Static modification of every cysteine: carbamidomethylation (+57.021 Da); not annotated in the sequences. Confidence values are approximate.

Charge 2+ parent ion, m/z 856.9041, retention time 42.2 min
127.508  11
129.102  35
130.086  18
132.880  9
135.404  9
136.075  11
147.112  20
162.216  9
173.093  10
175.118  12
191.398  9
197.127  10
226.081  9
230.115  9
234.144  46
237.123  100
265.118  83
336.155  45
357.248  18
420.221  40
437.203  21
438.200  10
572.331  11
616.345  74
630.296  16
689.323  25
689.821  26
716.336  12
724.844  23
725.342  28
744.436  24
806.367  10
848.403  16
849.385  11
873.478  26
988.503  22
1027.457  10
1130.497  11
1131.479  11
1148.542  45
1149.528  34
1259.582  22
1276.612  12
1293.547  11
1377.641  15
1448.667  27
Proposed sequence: TYATQCDEKPVWSK
Est. probability: 0.99
Modifications: only the fixed ones; Theoretical neutral mass: 1711.7876 Da; Precursor error: +3.5 ppm; Explained intensity: 80%; Protein's organism: Craspedostauros australis; Observed mass: 1711.794 Da
Marked peaks:
* 147.112 = y(1)
* 234.144 = y(2)
* 420.221 = y(3)
* 616.345 = y(5)
* 744.436 = y(6)
* 873.478 = y(7)
* 988.503 = y(8)
* 1148.542 = y(9)
* 1276.612 = y(10)
* 1377.641 = y(11)
* 689.323 = y(11)++
* 1448.667 = y(12)
* 724.844 = y(12)++
* 806.367 = y(13)++
* 265.118 = b(2)
* 336.155 = b(3)
* 437.203 = b(4)
* 129.102 = y(1)-H2O
* 130.086 = y(1)-NH3
* 1259.582 = y(10)-NH3
* 630.296 = y(10)-NH3++
* 716.336 = y(12)-NH3++
* 237.123 = a(2)
* 173.093 = int AT
* 197.127 = int PV
* 230.115 = int TQ
* 136.075 = immonium Y
* 689.821 = y(11)++ iso1
* 725.342 = y(12)++ iso1

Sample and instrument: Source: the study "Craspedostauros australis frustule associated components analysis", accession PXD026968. Sample: Craspedostauros australis. Sample details: material: frustule (cell wall) extract. Peptides were produced with trypsin as the protease. Mass spectrometer used: Q Exactive HF.